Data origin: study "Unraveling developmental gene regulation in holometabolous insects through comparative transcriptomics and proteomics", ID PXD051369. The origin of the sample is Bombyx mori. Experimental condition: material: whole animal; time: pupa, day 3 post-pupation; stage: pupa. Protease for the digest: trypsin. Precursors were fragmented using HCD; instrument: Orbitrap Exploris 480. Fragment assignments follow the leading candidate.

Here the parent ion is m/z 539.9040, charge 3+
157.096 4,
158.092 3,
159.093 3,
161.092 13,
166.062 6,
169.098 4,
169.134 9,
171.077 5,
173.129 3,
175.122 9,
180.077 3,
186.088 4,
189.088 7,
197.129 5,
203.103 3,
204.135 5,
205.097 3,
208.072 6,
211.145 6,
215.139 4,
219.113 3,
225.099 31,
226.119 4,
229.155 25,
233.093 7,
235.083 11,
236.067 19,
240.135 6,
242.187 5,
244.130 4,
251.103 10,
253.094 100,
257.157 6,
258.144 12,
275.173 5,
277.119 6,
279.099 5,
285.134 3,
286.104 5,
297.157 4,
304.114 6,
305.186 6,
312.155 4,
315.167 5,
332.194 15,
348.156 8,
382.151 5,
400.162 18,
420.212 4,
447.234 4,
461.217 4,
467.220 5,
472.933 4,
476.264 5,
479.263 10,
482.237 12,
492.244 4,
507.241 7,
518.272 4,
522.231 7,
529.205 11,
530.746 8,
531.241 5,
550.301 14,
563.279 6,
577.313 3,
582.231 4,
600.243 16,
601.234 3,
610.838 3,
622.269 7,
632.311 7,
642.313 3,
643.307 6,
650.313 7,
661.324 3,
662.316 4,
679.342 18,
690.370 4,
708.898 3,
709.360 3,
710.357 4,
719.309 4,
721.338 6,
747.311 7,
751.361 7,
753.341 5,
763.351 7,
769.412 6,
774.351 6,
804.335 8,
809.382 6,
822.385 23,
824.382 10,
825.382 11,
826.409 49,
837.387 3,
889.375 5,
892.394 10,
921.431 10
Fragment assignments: 175.122 is y1; 447.234 is y4; 518.272 is y5; 632.311 is y6; 763.351 is y7; 892.394 is y8; 279.099 is b2; 158.092 is y1-NH3; 719.309 is y13-NH3++; 251.103 is a2
Match: YDGFDKEMNANASR - high
Modified residues: none
Chemical formula: C67H100N20O25S
Precursor error: +0.8 ppm
Share of listed intensity explained: 8%
Residues the ladder does not order: Y1-D2, G3-K6, N11-S13
Likely also present: DHFEAFGQK, 2+, precursor 539.75. Ions: 253.094 is b2; 275.173 is y2; 332.194 is y3; 400.162 is b3; 479.263 is y4; 529.205 is b4; 550.301 is y5; 600.243 is b5; 679.342 is y6; 747.311 is b6; 804.335 is b7; 826.409 is y7